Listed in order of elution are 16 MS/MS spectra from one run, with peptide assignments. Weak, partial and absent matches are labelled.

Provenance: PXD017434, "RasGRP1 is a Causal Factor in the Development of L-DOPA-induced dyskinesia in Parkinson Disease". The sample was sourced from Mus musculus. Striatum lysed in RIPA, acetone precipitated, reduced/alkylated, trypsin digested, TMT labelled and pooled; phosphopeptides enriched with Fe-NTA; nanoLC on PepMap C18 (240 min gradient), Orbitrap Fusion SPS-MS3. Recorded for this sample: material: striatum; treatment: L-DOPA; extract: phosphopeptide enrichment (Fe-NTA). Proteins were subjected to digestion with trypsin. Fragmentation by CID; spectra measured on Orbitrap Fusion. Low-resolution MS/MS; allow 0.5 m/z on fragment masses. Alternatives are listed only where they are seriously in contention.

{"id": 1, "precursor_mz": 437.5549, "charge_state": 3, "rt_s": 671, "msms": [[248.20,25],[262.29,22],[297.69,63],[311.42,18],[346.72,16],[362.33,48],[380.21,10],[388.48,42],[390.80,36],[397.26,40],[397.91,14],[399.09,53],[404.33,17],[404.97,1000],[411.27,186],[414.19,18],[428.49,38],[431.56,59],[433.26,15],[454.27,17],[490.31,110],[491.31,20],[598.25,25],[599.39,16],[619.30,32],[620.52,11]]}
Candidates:
#1 [TMT6plex]-SHS[Phospho]AEGGK[TMT6plex] 75%
#2 [TMT6plex]-S[Phospho]HSAEGGK[TMT6plex] 25%
Localization is not certain.
Neutral mass: 1309.643 Da
Peak assignments (top candidate): 262.29 -> b3-98^2+, 297.69 -> b4-98^2+, 362.33 -> b5-98^2+, 390.80 -> b6-98^2+, 404.97 -> precursor-98^3+, 411.27 -> b5^2+, 490.31 -> y3, 491.31 -> y3 13C, 619.30 -> y4

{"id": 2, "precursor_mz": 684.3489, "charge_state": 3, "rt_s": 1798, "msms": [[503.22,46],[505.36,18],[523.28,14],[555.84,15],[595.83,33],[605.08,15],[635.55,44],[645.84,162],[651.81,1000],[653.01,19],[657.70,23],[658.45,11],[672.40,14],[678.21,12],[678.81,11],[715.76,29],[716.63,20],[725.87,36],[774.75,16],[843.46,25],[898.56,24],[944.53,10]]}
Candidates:
#1 [TMT6plex]-SHS[Phospho]K[TMT6plex]ETPGADTQVR 50%
#2 [TMT6plex]-S[Phospho]HSK[TMT6plex]ETPGADTQVR 35%
Localization is not certain.
Neutral mass: 2050.025 Da
Peak assignments (top candidate): 503.22 -> y4, 651.81 -> precursor-98^3+, 715.76 -> y11^2+, 725.87 -> b10-98^2+, 843.46 -> y8

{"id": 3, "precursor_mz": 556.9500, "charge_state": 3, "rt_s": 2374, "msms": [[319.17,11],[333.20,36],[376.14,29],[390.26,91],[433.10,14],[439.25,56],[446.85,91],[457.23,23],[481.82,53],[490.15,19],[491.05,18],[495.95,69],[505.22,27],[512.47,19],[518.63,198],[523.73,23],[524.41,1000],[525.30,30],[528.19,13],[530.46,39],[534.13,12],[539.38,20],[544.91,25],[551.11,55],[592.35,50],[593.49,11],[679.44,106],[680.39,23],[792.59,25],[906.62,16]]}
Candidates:
#1 [TMT6plex]-S[Phospho]ASAHNLSSEK[TMT6plex] 55%
#2 [TMT6plex]-SAS[Phospho]AHNLSSEK[TMT6plex] 45%
Localization is not certain.
Neutral mass: 1667.828 Da
Peak assignments (top candidate): 333.20 -> b5-98^2+, 376.14 -> y1, 390.26 -> b6-98^2+, 439.25 -> b6^2+, 446.85 -> b7-98^2+, 457.23 -> b3-98, 495.95 -> b7^2+, 505.22 -> y2, 524.41 -> precursor-98^3+, 530.46 -> b8-18^2+, 539.38 -> b8^2+, 551.11 -> precursor-18^3+, 592.35 -> y3, 593.49 -> y3 13C, 679.44 -> y4, 680.39 -> y4 13C, 792.59 -> y5, 906.62 -> y6

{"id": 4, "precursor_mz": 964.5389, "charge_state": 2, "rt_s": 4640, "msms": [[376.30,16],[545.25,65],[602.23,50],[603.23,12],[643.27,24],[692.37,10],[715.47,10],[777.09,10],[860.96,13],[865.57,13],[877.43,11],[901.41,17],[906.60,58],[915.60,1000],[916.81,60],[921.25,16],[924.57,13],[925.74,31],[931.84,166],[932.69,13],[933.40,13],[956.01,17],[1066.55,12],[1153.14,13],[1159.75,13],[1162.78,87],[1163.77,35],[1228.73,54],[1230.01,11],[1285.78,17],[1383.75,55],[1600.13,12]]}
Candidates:
#1 [TMT6plex]-VTDGISK[TMT6plex]S[Phospho]PEK[TMT6plex] 95%
Modifications: a TMT 6/10/11-plex tag on the N-terminus, a TMT 6/10/11-plex tag on K7, phosphorylation on S8 and a TMT 6/10/11-plex tag on K11
Precursor error: -0.2 ppm
Bonds covered: 4 of 10
Neutral mass: 1927.063 Da
Peak assignments: 376.30 -> y1, 545.25 -> b3, 643.27 -> y8-98^2+, 715.47 -> b5, 915.60 -> precursor-98^2+, 1159.75 -> b7, 1285.78 -> y8-98, 1383.75 -> y8

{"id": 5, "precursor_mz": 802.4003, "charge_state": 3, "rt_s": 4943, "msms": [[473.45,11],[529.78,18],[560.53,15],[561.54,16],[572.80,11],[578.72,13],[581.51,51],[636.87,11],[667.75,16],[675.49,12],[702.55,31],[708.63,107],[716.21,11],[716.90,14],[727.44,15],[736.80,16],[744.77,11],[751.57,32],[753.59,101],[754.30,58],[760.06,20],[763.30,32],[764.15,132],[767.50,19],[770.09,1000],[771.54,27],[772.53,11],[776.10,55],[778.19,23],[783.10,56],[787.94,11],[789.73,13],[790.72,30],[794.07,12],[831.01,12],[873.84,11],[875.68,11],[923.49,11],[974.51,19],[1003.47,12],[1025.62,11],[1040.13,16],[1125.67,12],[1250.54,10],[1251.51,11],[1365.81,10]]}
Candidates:
#1 [TMT6plex]-C[Carbamidomethyl]GETVES[Phospho]GDEK[TMT6plex]DLAK[TMT6plex] 75%
#2 [TMT6plex]-C[Carbamidomethyl]GET[Phospho]VESGDEK[TMT6plex]DLAK[TMT6plex] 15%
Localization is not certain.
Neutral mass: 2404.179 Da
Peak assignments (top candidate): 581.51 -> y6^2+, 770.09 -> precursor-98^3+

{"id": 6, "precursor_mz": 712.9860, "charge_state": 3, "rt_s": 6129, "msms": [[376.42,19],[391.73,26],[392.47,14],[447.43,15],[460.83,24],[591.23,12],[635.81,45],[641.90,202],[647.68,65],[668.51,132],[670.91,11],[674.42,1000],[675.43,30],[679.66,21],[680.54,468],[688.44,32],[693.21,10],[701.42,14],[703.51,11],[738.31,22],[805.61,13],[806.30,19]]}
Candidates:
#1 [TMT6plex]-FYYSS[Phospho]GSSS[Phospho]PTHAK[TMT6plex] 20%
#2 [TMT6plex]-FYYS[Phospho]SGSSS[Phospho]PTHAK[TMT6plex] 15%
#3 [TMT6plex]-FYYSSGS[Phospho]SS[Phospho]PTHAK[TMT6plex] 10%
#4 [TMT6plex]-FYYSSGSS[Phospho]S[Phospho]PTHAK[TMT6plex] 10%
Localization is not certain.
Neutral mass: 2135.936 Da
Peak assignments (top candidate): 668.51 -> y4-17, 674.42 -> y10^2+, 680.54 -> precursor-98^3+

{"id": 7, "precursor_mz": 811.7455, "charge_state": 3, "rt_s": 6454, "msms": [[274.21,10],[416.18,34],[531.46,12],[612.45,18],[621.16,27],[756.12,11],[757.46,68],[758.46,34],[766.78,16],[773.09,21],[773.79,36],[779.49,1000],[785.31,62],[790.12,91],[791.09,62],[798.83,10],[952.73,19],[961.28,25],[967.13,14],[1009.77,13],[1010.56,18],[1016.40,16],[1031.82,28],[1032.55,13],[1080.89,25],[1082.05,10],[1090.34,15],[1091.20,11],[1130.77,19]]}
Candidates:
#1 [TMT6plex]-GEPVPAWEGK[TMT6plex]S[Phospho]PEQEVR 99%
Modifications: a TMT 6/10/11-plex tag on the N-terminus, a TMT 6/10/11-plex tag on K10 and phosphorylation on S11
Precursor error: +0.2 ppm
Bonds covered: 3 of 16
Neutral mass: 2432.215 Da
Peak assignments: 416.18 -> b2, 621.16 -> y9-98^2+, 757.46 -> y6, 758.46 -> y6 13C, 779.49 -> precursor-98^3+, 790.12 -> b11-98^2+, 961.28 -> y14^2+, 1031.82 -> b15-98^2+

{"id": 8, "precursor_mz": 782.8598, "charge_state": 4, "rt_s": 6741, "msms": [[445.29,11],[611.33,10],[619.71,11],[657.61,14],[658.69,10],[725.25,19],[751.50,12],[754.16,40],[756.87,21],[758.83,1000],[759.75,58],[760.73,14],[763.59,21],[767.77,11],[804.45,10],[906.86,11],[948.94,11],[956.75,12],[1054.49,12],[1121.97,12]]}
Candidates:
#1 [TMT6plex]-AYLQGVAEDRDYMS[Phospho]DSEVSSTRPSR 20%
#2 [TMT6plex]-AYLQGVAEDRDYMSDS[Phospho]EVSSTRPSR 15%
#3 [TMT6plex]-AYLQGVAEDRDYMSDSEVSSTRPS[Phospho]R 5%
Localization is not certain.
Neutral mass: 3127.410 Da
Peak assignments (top candidate): 756.87 -> y19^3+, 758.83 -> precursor-98^4+

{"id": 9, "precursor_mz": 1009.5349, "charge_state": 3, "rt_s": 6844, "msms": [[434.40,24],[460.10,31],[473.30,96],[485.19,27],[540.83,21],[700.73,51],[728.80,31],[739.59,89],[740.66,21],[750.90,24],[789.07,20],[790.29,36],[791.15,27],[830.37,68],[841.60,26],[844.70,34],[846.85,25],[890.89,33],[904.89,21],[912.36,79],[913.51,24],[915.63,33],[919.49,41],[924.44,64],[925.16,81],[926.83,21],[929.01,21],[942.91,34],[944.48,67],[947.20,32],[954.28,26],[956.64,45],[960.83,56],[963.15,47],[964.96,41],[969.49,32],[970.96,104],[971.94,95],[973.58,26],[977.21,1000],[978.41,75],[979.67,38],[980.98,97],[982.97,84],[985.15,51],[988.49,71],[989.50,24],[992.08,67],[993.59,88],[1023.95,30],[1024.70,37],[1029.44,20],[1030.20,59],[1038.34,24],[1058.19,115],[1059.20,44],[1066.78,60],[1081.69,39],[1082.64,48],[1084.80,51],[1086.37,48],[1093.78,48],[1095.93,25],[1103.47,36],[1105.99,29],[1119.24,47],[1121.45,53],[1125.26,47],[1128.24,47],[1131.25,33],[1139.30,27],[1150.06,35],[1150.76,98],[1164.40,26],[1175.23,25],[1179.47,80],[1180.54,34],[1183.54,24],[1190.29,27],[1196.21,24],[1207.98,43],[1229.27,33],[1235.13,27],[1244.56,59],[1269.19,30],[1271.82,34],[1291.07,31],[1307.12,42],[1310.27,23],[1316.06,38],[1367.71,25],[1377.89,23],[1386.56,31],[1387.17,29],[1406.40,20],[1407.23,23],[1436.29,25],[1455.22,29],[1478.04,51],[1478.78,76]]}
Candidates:
#1 [TMT6plex]-SS[Phospho]EDLAGPLPSSVPSSTTSSK[TMT6plex]PK[TMT6plex] 55%
#2 [TMT6plex]-S[Phospho]SEDLAGPLPSSVPSSTTSSK[TMT6plex]PK[TMT6plex] 45%
Localization is not certain.
Neutral mass: 3025.583 Da
Peak assignments (top candidate): 473.30 -> y2, 739.59 -> y10^2+, 969.49 -> b7, 977.21 -> precursor-98^3+, 980.98 -> y15^2+, 1058.19 -> y17^2+, 1179.47 -> b9, 1180.54 -> b9 13C

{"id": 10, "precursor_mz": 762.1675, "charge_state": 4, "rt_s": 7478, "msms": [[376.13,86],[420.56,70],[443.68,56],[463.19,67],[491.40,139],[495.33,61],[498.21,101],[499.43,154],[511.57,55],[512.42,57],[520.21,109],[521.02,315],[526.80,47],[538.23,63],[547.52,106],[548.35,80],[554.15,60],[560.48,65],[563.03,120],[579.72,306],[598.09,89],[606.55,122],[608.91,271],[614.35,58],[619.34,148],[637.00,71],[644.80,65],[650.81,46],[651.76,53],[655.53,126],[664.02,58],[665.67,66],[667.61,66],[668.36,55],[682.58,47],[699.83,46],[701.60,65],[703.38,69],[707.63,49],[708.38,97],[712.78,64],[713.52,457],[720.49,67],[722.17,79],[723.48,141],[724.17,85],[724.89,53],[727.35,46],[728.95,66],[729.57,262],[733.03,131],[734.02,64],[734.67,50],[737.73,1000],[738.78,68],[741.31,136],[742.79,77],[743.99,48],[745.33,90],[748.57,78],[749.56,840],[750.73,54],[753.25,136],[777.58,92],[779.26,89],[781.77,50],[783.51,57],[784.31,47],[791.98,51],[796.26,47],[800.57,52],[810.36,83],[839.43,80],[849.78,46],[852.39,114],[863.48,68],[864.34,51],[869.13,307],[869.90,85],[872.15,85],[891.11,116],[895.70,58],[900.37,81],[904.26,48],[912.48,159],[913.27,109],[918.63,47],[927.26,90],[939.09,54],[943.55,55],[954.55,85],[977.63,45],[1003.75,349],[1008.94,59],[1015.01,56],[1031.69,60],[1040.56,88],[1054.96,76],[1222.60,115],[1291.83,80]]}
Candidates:
#1 [TMT6plex]-ALVTSGS[Phospho]PAESPLK[TMT6plex]EPGPAVQDK[TMT6plex] 85%
#2 [TMT6plex]-ALVTS[Phospho]GSPAESPLK[TMT6plex]EPGPAVQDK[TMT6plex] 10%
Localization is not certain.
Modifications: a TMT 6/10/11-plex tag on the N-terminus, phosphorylation on S7, a TMT 6/10/11-plex tag on K14 and a TMT 6/10/11-plex tag on K23
Precursor error: +0.2 ppm
Bonds covered: 9 of 22
Neutral mass: 3044.641 Da
Peak assignments (top candidate): 376.13 -> y1, 491.40 -> y2, 495.33 -> b3-18, 521.02 -> y8^2+, 547.52 -> y11^3+ or b9^2+, 579.72 -> y12^3+, 606.55 -> b11-98^2+, 608.91 -> y13^3+, 614.35 -> b4, 619.34 -> y3, 655.53 -> b11^2+, 737.73 -> precursor-98^4+, 869.13 -> y12^2+, 912.48 -> y13^2+, 939.09 -> b14^2+, 943.55 -> y7, 954.55 -> b15-98^2+, 1003.75 -> b15^2+, 1031.69 -> b17-98^2+, 1040.56 -> y8, 1222.60 -> b10

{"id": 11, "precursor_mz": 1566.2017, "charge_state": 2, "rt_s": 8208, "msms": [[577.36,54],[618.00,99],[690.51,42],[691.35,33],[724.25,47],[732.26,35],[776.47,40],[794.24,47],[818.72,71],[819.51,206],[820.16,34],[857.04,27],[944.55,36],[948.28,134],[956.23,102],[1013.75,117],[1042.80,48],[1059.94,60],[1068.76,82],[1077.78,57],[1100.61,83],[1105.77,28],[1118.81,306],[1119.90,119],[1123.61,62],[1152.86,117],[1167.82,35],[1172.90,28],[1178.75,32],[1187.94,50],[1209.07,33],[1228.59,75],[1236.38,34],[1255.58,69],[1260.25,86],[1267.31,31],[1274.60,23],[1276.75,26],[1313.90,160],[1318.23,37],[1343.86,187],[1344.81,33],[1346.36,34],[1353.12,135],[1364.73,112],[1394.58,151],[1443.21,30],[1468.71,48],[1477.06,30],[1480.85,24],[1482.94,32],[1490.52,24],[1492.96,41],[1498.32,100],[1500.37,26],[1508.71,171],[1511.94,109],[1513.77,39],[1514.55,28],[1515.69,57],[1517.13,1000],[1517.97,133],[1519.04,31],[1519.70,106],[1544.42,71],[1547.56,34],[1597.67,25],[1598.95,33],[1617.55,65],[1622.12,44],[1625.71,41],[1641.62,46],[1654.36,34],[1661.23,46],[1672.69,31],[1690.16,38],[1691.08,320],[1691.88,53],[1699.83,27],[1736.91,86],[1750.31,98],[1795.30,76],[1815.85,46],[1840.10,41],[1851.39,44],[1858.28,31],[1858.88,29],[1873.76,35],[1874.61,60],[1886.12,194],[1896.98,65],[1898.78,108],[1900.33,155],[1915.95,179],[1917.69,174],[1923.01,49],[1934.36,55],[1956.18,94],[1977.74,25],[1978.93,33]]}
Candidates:
#1 [TMT6plex]-ALYLEPSDGVS[Phospho]PTQETGEAQSQDDER 95%
Modifications: a TMT 6/10/11-plex tag on the N-terminus and phosphorylation on S11
Precursor error: +2.2 ppm
Bonds covered: 9 of 25
Neutral mass: 3130.389 Da
Peak assignments: 577.36 -> b3, 690.51 -> b4, 819.51 -> b5, 948.28 -> y8, 1077.78 -> y9, 1100.61 -> b8-18, 1118.81 -> b8, 1119.90 -> b8 13C, 1343.86 -> b11-98, 1344.81 -> b11-98 13C, 1364.73 -> y12, 1517.13 -> precursor-98^2+, 1691.08 -> y15, 1691.88 -> y15 13C, 1858.88 -> y17-98, 1896.98 -> b15, 1915.95 -> y18-98

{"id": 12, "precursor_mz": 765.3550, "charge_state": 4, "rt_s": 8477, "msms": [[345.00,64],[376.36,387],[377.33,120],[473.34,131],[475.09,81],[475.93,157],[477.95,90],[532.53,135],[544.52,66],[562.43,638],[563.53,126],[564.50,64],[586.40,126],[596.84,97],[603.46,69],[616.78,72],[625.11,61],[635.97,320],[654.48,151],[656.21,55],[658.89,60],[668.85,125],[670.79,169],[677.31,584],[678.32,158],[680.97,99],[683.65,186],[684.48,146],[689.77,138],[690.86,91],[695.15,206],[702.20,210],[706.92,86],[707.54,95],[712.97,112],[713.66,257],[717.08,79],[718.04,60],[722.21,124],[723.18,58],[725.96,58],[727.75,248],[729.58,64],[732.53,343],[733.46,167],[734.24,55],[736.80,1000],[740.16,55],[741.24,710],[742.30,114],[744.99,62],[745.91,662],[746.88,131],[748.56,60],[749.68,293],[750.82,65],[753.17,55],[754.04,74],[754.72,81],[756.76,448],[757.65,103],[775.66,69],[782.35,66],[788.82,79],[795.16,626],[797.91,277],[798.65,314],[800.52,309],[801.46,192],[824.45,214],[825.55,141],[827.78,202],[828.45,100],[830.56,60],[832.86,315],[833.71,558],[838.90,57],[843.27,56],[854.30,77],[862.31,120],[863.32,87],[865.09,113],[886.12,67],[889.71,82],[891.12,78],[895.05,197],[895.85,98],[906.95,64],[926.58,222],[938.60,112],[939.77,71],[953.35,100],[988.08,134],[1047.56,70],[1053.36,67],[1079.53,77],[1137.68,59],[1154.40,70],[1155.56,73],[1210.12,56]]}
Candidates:
#1 [TMT6plex]-DLQRPDSEHAFS[Phospho]PDSENFDWK[TMT6plex] 95%
Modifications: a TMT 6/10/11-plex tag on the N-terminus, phosphorylation on S12 and a TMT 6/10/11-plex tag on K21
Precursor error: -0.1 ppm
Bonds covered: 10 of 20
Neutral mass: 3057.391 Da
Peak assignments: 376.36 -> y1, 377.33 -> y1 13C, 477.95 -> b6^2+, 562.43 -> y2, 563.53 -> y2 13C, 586.40 -> b3, 654.48 -> b9^2+, 677.31 -> y3, 678.32 -> y3 13C, 689.77 -> b10^2+, 741.24 -> precursor-98^4+, 745.91 -> b17^3+, 795.16 -> b18^3+, 797.91 -> b12-98^2+, 800.52 -> b19-98^3+, 824.45 -> y4, 825.55 -> y4 13C, 938.60 -> y5, 939.77 -> y5 13C, 953.35 -> b14^2+

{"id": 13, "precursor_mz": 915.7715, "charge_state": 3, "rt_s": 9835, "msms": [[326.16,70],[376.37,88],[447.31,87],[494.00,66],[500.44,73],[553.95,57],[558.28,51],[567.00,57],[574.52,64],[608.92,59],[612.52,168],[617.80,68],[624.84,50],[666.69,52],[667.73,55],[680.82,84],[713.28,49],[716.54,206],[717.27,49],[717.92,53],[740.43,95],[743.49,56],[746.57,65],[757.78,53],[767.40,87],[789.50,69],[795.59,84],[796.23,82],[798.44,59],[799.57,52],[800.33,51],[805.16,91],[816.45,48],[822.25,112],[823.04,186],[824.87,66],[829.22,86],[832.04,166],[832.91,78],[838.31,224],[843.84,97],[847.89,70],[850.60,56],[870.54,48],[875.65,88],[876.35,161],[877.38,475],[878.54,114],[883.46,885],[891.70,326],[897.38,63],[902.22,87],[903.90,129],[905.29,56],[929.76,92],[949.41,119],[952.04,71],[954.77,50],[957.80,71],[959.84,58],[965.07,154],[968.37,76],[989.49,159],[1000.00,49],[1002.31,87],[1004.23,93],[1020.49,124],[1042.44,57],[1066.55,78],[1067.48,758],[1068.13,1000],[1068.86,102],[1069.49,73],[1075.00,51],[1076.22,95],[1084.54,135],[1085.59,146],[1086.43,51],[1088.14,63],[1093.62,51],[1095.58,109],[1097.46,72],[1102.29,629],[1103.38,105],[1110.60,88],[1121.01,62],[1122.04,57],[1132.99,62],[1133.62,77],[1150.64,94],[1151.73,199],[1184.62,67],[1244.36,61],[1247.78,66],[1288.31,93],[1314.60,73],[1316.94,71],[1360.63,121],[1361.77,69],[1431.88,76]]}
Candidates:
#1 [TMT6plex]-DSLEETDIDIATEDK[TMT6plex]S[Phospho]PIDT 90%
Modifications: a TMT 6/10/11-plex tag on the N-terminus, a TMT 6/10/11-plex tag on K15 and phosphorylation on S16
Precursor error: -0.3 ppm
Bonds covered: 4 of 19
Neutral mass: 2744.293 Da
Peak assignments: 494.00 -> y7-98^2+, 558.28 -> y8-98^2+, 608.92 -> y9-98^2+, 680.82 -> b10^2+, 716.54 -> b11^2+, 883.46 -> precursor-98^3+, 1066.55 -> y7-18, 1067.48 -> b15^2+, 1084.54 -> y7, 1102.29 -> b16-98^2+, 1150.64 -> b17-98^2+, 1314.60 -> y9, 1360.63 -> b10, 1361.77 -> b10 13C, 1431.88 -> b11

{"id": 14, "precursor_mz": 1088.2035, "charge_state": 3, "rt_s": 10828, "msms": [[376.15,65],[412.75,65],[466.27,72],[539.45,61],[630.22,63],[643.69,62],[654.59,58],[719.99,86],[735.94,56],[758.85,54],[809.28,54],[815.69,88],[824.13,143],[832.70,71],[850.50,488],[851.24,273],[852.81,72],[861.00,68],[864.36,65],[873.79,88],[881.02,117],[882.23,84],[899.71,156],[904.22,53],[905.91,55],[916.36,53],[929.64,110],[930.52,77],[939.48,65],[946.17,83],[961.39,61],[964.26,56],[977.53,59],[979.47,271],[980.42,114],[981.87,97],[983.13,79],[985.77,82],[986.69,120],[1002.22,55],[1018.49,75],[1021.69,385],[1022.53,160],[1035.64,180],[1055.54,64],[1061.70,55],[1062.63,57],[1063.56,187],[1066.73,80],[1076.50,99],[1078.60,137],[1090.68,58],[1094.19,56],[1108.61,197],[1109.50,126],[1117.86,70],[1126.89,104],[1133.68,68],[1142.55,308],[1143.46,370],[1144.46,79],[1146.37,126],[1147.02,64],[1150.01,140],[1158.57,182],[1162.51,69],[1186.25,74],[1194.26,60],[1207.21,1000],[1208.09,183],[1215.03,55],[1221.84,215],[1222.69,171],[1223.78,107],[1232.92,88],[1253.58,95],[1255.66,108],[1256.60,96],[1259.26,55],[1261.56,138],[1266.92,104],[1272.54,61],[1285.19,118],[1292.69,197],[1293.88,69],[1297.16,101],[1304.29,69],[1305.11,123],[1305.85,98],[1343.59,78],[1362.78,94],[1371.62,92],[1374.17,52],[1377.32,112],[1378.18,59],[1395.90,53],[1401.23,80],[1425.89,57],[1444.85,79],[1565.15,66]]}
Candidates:
#1 [TMT6plex]-EHSNEHVTES[Phospho]VADLLALEEPVDYK[TMT6plex] 45%
#2 [TMT6plex]-EHSNEHVT[Phospho]ESVADLLALEEPVDYK[TMT6plex] 45%
#3 [TMT6plex]-EHS[Phospho]NEHVTESVADLLALEEPVDYK[TMT6plex] 10%
Localization is not certain.
Neutral mass: 3261.589 Da
Peak assignments (top candidate): 539.45 -> y2, 815.69 -> b12^2+, 824.13 -> b13-98^2+, 850.50 -> y5, 929.64 -> b14^2+, 979.47 -> y6, 980.42 -> y6 13C, 1021.69 -> b16^2+, 1062.63 -> b7, 1090.68 -> y7-18, 1108.61 -> y7, 1109.50 -> y7 13C, 1142.55 -> b18^2+, 1207.21 -> b19^2+, 1255.66 -> b20^2+, 1292.69 -> y9, 1293.88 -> y9 13C, 1305.11 -> b21^2+, 1362.78 -> b22^2+

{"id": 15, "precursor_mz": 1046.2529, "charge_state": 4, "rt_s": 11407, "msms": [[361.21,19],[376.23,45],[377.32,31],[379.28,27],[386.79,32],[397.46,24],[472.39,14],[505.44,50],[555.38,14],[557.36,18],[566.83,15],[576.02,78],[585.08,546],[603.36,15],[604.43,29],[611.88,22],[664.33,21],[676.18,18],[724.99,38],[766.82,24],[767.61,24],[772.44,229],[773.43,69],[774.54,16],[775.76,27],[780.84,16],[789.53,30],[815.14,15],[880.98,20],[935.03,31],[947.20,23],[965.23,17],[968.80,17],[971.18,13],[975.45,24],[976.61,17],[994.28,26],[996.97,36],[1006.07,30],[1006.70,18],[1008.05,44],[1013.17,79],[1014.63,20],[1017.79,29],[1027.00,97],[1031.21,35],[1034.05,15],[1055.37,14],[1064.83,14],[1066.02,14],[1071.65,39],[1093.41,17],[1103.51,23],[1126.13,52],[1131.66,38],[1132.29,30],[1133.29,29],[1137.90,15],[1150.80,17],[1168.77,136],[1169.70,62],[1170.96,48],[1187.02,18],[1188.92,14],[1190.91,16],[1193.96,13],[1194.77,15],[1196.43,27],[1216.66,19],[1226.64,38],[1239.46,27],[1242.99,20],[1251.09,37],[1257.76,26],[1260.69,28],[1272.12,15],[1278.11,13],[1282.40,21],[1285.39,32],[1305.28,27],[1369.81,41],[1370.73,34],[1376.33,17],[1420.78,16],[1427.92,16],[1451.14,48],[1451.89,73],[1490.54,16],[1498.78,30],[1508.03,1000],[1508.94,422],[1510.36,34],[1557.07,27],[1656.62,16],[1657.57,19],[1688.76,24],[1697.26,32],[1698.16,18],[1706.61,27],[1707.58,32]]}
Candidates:
#1 [TMT6plex]-GHDLS[Phospho]PLASDILTNTSGSMDEGDDYLPPTTPAVEK[TMT6plex] 25%
#2 [TMT6plex]-GHDLSPLASDILT[Phospho]NTSGSMDEGDDYLPPTTPAVEK[TMT6plex] 15%
#3 [TMT6plex]-GHDLSPLASDILTNTS[Phospho]GSMDEGDDYLPPTTPAVEK[TMT6plex] 15%
#4 [TMT6plex]-GHDLSPLASDILTNT[Phospho]SGSMDEGDDYLPPTTPAVEK[TMT6plex] 15%
Localization is not certain.
Neutral mass: 4180.982 Da
Peak assignments (top candidate): 376.23 -> y1, 386.79 -> y5^2+, 505.44 -> y2, 585.08 -> y9^2+, 604.43 -> y3, 772.44 -> y5, 773.43 -> y5 13C, 1071.65 -> y8, 1126.13 -> y19^2+, 1168.77 -> y9, 1369.81 -> b24^2+, 1451.14 -> b25^2+, 1508.03 -> b26^2+

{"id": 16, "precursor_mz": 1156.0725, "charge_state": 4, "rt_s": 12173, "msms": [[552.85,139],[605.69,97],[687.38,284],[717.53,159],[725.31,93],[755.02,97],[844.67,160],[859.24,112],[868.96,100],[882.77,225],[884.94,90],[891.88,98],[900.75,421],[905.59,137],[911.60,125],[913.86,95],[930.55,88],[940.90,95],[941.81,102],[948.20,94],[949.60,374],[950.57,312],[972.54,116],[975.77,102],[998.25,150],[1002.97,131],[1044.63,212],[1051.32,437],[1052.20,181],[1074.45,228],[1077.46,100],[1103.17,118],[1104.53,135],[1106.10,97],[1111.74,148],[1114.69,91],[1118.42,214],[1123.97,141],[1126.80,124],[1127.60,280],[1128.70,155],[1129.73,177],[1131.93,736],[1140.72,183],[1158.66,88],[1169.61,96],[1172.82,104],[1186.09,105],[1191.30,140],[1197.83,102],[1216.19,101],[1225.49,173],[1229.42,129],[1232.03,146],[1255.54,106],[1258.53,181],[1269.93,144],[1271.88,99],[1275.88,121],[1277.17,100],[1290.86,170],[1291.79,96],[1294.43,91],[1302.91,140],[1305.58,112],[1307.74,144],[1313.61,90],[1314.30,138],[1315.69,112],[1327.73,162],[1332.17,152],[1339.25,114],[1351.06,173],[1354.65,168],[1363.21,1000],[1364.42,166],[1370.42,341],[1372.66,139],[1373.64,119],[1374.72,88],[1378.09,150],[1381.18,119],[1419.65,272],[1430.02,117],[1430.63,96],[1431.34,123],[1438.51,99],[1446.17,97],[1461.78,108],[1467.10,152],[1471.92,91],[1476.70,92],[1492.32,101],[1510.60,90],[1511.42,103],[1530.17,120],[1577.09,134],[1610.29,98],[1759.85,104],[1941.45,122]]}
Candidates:
#1 [TMT6plex]-AEHIC[Carbamidomethyl]TYSLS[Phospho]PSELPVASVEK[TMT6plex]DS[Phospho]PESPFEVIIDK[TMT6plex] 40%
#2 [TMT6plex]-AEHIC[Carbamidomethyl]TYSLS[Phospho]PSELPVASVEK[TMT6plex]DSPES[Phospho]PFEVIIDK[TMT6plex] 30%
Localization is not certain.
Neutral mass: 4620.261 Da
Peak assignments (top candidate): 552.85 -> b7^2+, 687.38 -> b10-98^2+, 717.53 -> y4, 900.75 -> b14-98^2+, 949.60 -> b14^2+, 1051.32 -> y24^3+, 1104.53 -> b7, 1126.80 -> b18^2+, 1131.93 -> precursor-98^4+, 1229.42 -> y17^2+, 1314.30 -> y19^2+, 1363.21 -> y20^2+, 1370.42 -> b21-98^2+ or y21-98^2+, 1419.65 -> y21^2+ or b21^2+, 1476.70 -> b22^2+, 1511.42 -> b23-98^2+